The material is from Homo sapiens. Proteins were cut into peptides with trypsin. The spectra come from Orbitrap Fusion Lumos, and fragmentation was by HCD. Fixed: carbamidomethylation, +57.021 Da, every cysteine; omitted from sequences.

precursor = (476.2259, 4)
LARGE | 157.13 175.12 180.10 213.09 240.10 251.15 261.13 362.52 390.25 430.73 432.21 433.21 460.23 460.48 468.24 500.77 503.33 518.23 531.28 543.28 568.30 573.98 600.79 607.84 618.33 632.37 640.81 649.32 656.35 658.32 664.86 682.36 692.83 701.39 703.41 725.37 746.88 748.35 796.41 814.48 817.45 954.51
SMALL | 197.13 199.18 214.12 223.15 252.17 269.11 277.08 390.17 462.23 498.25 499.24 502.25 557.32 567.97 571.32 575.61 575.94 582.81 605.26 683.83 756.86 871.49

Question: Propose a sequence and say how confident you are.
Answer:
#1 IM(+15.99)EQSPDMHNAEISKR [99%]

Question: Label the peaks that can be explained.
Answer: 175.12 is y1 | 197.13 is b2-CH4SO | 252.17 is y4²⁺ | 261.13 is b2 | 362.52 is y9³⁺ | 390.17 is b3 | 390.25 is y3 | 433.21 is y11³⁺ | 460.23 is p-CH4SO⁴⁺ | 460.48 is p-CH4SO⁴⁺ 13C | 462.23 is y12³⁺ | 503.33 is y4 | 518.23 is b4 | 543.28 is y9²⁺ | 600.79 is y10²⁺ | 605.26 is b5 | 632.37 is y5 | 640.81 is y11-NH3²⁺ | 649.32 is y11²⁺ | 683.83 is y12-H2O²⁺ | 692.83 is y12²⁺ | 703.41 is y6 | 748.35 is y13-NH3²⁺ | 756.86 is y13²⁺ | 817.45 is y7 | 954.51 is y8

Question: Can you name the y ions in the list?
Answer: y1, y3, y4, y5, y6, y7, y8, y9, y10, y11, y12 and y13.

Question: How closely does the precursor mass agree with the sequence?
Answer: The calculated m/z is 476.2266, so the error is -1.4 ppm.

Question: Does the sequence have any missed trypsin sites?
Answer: 1 found, after K15.